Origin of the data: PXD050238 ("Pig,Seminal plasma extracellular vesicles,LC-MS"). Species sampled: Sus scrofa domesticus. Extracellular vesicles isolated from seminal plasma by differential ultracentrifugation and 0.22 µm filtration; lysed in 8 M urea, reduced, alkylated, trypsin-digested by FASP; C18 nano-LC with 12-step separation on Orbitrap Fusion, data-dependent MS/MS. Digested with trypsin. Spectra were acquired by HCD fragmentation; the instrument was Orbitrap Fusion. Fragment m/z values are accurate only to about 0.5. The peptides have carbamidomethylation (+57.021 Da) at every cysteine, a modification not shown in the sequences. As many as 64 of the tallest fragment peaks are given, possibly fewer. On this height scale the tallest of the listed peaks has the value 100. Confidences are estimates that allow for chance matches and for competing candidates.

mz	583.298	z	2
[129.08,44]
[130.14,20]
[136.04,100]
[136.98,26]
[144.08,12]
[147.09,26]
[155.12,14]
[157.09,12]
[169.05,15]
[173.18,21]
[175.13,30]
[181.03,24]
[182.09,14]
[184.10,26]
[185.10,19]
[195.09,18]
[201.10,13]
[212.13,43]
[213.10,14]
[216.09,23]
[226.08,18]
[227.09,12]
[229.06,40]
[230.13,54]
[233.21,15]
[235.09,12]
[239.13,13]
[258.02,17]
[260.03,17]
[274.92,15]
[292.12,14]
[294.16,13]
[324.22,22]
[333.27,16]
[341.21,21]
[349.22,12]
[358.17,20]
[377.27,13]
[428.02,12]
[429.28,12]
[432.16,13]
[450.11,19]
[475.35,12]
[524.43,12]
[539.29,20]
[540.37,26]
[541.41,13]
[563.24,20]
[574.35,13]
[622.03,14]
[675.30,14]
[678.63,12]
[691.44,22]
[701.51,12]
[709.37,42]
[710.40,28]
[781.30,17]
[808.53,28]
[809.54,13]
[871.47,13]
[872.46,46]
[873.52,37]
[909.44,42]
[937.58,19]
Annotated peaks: 147.09 y1 | 475.35 y4 | 709.37 y6 | 808.53 y7 | 937.58 y8 | 229.06 b2 | 358.17 b3 | 129.08 y1-H2O | 212.13 b2-NH3 | 201.10 a2 | 429.28 a4 | 574.35 p-H2O^2 | 809.54 y7 13C
Proposed peptide: NNEVSFSQIK, high, 99%
Modifications: none
Calculated mass: 1164.5775 Da
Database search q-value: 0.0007
Order not shown by the fragments: S5-F6, S7-I9